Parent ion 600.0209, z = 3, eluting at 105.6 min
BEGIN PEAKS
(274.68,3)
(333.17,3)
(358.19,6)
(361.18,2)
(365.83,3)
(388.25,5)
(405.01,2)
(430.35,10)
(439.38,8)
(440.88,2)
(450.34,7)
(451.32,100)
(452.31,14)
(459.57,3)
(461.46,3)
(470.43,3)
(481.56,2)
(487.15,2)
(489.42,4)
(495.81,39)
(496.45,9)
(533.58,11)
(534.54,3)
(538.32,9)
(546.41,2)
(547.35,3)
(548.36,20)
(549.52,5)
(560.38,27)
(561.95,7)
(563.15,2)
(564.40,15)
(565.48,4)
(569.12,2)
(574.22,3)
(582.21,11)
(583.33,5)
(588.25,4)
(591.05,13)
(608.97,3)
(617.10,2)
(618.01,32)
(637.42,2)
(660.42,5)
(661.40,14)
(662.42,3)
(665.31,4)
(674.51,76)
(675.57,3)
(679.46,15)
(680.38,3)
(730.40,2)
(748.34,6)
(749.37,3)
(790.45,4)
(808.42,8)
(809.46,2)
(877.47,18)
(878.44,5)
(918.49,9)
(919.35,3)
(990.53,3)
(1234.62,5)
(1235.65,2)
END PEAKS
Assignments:
mz,ion
451.32,y1 +K[+304.2071]
564.40,y2 +L
679.46,y3 +D
808.42,y4 +E
489.42,b2 +[+304.2071]-AL
661.40,b4 +TA
748.34,b5 +S
877.47,b6 +E
439.38,b6(2+)
990.53,b7 +I
495.81,b7(2+)
1234.62,b9 +ED
618.01,b9(2+)
674.51,b10(2+) +L
546.41,y2-18
547.35,y2-17
790.45,y4-18
730.40,b5-18
430.35,b6-18(2+)
560.38,b8(2+) or y7-18(2+)
452.31,y1+i
565.48,y2+i
680.38,y3+i
749.37,b5+i
809.46,y4+i
878.44,b6+i
1235.65,b9+i
Top candidate: [+304.2071]-ALTASEIEDLK[+304.2071] 99%
PTMs: a TMTpro tag on the N-terminus and a TMTpro tag on K11
Elemental formula: C67[13C]14H138N14[15N]4O26
Monoisotopic mass: 1797.0381 Da
Share of listed intensity explained: 70%
Bond coverage: 8 of 10
Species: Homo sapiens

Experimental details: Sample from Homo sapiens. Recorded for this sample: strain: HEK293; material: streptavidin pulldown of cell lysate; extract: biotinylated proteins (BASU proximity labelling, streptavidin enrichment); mixed conditions: ZIKV sfRNA-BoxB or control RNA motif, Zika virus or mock infection. Proteins were cut into peptides with trypsin. The instrument in this experiment was Q Exactive HF; ions were fragmented by CID. MS2 resolution: low (0.5 m/z tolerance).